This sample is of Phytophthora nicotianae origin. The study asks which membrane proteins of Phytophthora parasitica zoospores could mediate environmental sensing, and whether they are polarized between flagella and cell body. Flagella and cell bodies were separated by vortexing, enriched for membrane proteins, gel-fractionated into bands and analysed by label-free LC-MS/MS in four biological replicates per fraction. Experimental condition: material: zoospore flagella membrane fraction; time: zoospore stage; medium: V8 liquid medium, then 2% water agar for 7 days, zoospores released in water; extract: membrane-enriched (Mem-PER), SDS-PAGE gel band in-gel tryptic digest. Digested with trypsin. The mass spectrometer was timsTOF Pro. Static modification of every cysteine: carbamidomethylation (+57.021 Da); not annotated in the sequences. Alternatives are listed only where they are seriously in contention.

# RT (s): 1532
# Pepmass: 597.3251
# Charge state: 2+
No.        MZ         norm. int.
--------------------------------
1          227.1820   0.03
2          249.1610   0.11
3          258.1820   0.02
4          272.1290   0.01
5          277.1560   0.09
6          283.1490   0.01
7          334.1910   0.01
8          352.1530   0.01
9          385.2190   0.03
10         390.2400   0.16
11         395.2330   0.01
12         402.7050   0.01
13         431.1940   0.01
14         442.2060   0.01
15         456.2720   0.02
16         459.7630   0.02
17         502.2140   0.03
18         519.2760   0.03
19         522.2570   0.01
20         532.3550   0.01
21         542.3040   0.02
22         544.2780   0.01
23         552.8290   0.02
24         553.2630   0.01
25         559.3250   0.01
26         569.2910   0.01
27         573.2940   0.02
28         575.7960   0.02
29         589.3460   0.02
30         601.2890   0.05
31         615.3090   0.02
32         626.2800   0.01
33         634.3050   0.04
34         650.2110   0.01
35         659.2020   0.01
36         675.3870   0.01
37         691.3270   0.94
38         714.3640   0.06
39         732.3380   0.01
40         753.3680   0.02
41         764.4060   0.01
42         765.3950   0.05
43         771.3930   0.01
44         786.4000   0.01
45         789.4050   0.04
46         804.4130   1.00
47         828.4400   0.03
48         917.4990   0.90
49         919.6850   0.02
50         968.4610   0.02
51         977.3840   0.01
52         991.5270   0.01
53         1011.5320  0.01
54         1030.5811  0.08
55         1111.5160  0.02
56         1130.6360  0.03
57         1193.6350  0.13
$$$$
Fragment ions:
249.1610: a2
277.1560: b2
390.2400: b3
402.7050: y8++
519.2760: y5
634.3050: y6
691.3270: y7
786.4000: y8-H2O
804.4130: y8
917.4990: y9
1030.5811: y10
Peptide call: YIIIGDSEVGK
ID confidence: firm
Lower-ranked matches: nothing close
Modified residues: none; Elemental formula: C54H88N12O18; Monoisotopic mass: 1192.6340 Da; Matched intensity: 77%; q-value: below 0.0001; Protein match: Ras-related protein RABB1b (AM587_10017440, W2JHH1); Taxon: Phytophthora nicotianae; Precursor neutral mass: 1192.636 Da